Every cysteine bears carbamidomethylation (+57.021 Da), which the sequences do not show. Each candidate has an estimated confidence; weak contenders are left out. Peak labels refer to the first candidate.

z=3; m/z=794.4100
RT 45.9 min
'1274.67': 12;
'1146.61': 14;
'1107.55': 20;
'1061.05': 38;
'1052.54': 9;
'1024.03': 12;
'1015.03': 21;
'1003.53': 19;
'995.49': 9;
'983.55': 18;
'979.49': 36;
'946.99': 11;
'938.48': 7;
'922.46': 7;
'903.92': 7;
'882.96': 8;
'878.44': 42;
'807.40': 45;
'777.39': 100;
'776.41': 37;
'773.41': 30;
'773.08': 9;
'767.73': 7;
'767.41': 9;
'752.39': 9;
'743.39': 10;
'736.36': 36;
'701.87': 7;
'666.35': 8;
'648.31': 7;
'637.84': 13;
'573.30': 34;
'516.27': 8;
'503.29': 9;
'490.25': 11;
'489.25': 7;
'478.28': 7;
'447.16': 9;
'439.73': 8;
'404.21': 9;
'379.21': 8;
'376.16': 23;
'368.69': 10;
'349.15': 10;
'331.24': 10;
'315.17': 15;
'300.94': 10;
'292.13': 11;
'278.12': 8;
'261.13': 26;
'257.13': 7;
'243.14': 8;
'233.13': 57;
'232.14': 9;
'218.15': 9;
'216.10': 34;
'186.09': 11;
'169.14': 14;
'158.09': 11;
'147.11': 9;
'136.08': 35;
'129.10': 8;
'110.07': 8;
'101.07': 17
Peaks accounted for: 233.13 a2, 807.40 y7, 878.44 y8, 1061.05 y18(2+), 736.36 y6, 979.49 y9, 136.08 immonium Y, 573.30 y5, 773.41 b6, 261.13 b2, 376.16 b3, 1107.55 y10, 1003.53 y17(2+), 983.55 b8, 101.07 immonium Q, 1146.61 b9, 637.84 b10(2+), 1274.67 b10, 158.09 y1-17, 292.13 internal YQ, 490.25 y9(2+), 946.99 y16(2+), 743.39 b12-18(2+), 368.69 y6(2+), 1052.54 y18-17(2+), 752.39 b12(2+), 773.08 precursor-64(3+), 232.14 y2, 404.21 y7(2+), 516.27 y4, 882.96 y15(2+), 379.21 y3, 439.73 y8(2+), 110.07 immonium H, 489.25 b4, 701.87 b11(2+), 257.13 internal QQ, 938.48 y16-17(2+)
Sequence: M(+15.99)LDLQRPIYQQTAAYGHFGR
Est. probability: 0.99
Formula: C106H161N31O30S; Theoretical neutral mass: 2380.1746 Da; Mass error: +14.1 ppm; Taxon: Carnobacterium maltaromaticum; Measured neutral mass: 2380.208 Da

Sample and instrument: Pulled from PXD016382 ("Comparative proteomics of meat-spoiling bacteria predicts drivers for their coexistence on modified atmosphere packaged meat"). Recorded for this sample: material: bacterial cells; medium: meat simulation medium; time: exponential growth phase. Enzymatic digestion was performed using trypsin. These are HCD spectra acquired on Q Exactive HF-X.